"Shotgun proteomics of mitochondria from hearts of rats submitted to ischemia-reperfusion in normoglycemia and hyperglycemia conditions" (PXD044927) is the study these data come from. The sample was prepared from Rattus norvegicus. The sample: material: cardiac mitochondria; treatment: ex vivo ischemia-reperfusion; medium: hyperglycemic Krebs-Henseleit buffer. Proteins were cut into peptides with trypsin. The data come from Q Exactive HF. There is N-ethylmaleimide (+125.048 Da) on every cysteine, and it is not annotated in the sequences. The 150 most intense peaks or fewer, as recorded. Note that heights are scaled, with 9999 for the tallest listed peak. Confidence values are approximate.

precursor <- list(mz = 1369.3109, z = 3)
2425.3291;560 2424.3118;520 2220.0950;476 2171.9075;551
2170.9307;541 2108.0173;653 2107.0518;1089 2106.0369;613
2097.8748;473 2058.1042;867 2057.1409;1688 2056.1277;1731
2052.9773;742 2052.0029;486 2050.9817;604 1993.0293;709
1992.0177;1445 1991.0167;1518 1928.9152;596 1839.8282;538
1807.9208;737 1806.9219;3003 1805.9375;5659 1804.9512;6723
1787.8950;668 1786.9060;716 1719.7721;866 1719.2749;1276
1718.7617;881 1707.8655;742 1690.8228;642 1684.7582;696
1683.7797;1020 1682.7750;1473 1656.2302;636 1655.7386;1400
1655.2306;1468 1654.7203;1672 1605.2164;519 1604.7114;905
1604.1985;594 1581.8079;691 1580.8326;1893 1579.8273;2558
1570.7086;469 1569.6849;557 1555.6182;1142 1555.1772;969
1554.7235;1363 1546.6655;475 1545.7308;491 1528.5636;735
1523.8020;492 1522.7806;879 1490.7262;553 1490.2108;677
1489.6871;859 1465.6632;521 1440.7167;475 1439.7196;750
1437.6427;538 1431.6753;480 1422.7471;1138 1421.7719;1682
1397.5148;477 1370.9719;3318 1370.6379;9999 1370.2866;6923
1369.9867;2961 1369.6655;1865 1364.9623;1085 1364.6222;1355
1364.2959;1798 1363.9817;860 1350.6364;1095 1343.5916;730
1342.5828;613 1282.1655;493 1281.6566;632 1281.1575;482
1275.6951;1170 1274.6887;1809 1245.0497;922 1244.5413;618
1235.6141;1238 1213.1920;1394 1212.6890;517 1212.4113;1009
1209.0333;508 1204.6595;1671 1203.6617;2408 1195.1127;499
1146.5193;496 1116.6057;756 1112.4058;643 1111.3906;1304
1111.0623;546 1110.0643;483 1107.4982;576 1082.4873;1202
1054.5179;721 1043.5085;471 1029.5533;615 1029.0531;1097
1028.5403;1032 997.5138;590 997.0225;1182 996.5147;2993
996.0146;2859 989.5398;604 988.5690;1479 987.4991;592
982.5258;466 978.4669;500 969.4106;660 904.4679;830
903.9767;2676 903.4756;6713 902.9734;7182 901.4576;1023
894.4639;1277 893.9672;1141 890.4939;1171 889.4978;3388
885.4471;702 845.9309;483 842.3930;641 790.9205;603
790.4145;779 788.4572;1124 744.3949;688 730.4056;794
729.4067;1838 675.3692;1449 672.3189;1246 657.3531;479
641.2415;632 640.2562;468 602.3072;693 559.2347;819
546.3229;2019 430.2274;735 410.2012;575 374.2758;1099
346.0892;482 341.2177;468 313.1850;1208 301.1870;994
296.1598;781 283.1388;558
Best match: QAIDDDCNQTGQMTAGLLDWPQGTFASQVTLEGDKVK
ID confidence: confident
PTMs: only the fixed ones | Monoisotopic mass: 4104.9045 Da | Precursor mass error: +1.6 ppm | Share of listed intensity explained: 43% | Bonds covered: 21 of 36 | Protein match: Electron transfer flavoprotein subunit beta (Etfb, Q68FU3) | Observed mass: 4104.911 Da | Residues whose order the peaks leave open: Q1-I3, D5-M13, T14-A15, G16-L17, G33-D34, K35-K37
Annotation: 902.9734: y17(2+), 1804.9512: y17, 903.4756: y17(2+) M+1, 889.4978: y8, 996.5147: y18(2+) M+1, 996.0146: y18(2+), 903.9767: y17(2+) M+2, 1579.8273: y15, 1203.6617: y11, 546.3229: y5, 1580.8326: y15 M+1, 1274.6887: y12, 1421.7719: y13, 1204.6595: y11 M+1, 1991.0167: y18, 988.5690: y9, 675.3692: y6, 1992.0177: y18 M+1, 1111.3906: b9-NH3, 894.4639: y17-H2O(2+) M+1, 313.1850: b3, 997.0225: y18(2+) M+2, 890.4939: y8 M+1, 1275.6951: y12 M+1, 893.9672: y17-H2O(2+), 788.4572: y7, 374.2758: y3, 2107.0518: y19 M+1, 1522.7806: y14, 296.1598: b3-NH3, 790.4145: y15(2+), 1116.6057: y10, 1707.8655: y16, 1528.5636: b13-NH3, 1786.9060: y17-H2O, 1993.0293: y18 M+2, 1787.8950: y17-H2O M+1, 641.2415: b6-NH3, 1281.6566: y24(2+) M+1, 2106.0369: y19, 790.9205: y15(2+) M+1, 987.4991: y18-NH3(2+), 410.2012: b4-H2O, 283.1388: internal PQG, 1839.8282: y33(2+), 1195.1127: y22(2+), 1282.1655: y24(2+) M+2, 845.9309: y16-NH3(2+), 1110.0643: y20(2+), 346.0892: internal DDD, 1281.1575: y24(2+), 657.3531: y6-H2O, 1397.5148: b12-NH3, 2097.8748: b19-H2O, 640.2562: b6-H2O